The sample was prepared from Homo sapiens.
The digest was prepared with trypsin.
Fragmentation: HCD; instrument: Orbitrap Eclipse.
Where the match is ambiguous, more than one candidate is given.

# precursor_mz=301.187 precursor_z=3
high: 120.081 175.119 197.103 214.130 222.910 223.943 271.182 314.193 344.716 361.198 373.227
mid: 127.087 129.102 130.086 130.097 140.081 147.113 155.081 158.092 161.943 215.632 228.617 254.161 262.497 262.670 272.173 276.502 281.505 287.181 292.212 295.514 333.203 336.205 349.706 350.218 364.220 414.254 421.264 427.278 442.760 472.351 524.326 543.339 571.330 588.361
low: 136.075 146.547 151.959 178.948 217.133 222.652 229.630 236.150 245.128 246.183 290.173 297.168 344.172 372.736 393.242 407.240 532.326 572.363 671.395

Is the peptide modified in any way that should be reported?
No modifications to list.

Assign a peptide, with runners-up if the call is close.
1. GRFPIRR	99%

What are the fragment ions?
120.081 (Imm-F), 158.092 (y1-NH3), 175.119 (y1), 197.103 (b2-NH3), 214.130 (b2), 217.133 (int. FP-CO), 222.652 (y3++), 229.630 (b4++), 245.128 (int. FP), 262.670 (y4-NH3++), 271.182 (y4++), 295.514 (precursor-NH3+++), 314.193 (y2-NH3), 333.203 (a3), 336.205 (y5-NH3++), 344.172 (b3-NH3), 344.716 (y5++), 361.198 (b3), 364.220 (b6++), 414.254 (y6-NH3++), 427.278 (y3-NH3), 524.326 (y4-NH3), 543.339 (a5), 571.330 (b5), 671.395 (y5-NH3)

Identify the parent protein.
Small ribosomal subunit protein mS25 (MRPS25, P82663), residues 5 to 11.